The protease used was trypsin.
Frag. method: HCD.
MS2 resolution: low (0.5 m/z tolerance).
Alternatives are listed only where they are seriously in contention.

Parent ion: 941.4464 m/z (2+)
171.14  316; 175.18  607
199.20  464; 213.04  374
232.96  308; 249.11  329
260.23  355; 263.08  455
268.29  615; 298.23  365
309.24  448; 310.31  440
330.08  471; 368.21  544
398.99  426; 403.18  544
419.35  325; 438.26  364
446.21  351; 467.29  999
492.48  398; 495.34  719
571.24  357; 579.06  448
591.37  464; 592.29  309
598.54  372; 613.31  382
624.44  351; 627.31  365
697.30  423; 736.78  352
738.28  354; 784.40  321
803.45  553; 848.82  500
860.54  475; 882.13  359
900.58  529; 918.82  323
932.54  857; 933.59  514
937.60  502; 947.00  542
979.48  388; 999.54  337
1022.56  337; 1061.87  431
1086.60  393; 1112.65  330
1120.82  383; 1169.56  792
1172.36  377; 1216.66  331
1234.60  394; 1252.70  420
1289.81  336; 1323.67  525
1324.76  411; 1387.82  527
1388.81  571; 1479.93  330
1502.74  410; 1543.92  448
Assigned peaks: 175.18 = y1, 268.29 = b3, 495.34 = b6, 624.44 = y5, 900.58 = y7, 932.54 = parent-H2O^2, 999.54 = y8, 1112.65 = y9, 1169.56 = y10, 1387.82 = y12, 1388.81 = y12 isotope, 1543.92 = y14
Possible identities:
  APVAGVAM(+15.99)GLVM(+15.99)EGDNYR: high, 98%
Monoisotopic mass: 1880.8761 Da; Precursor error: +1.2 ppm; Bonds covered: 9 of 17; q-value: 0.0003; Taxon: Deinococcus radiodurans; Measured neutral mass: 1880.878 Da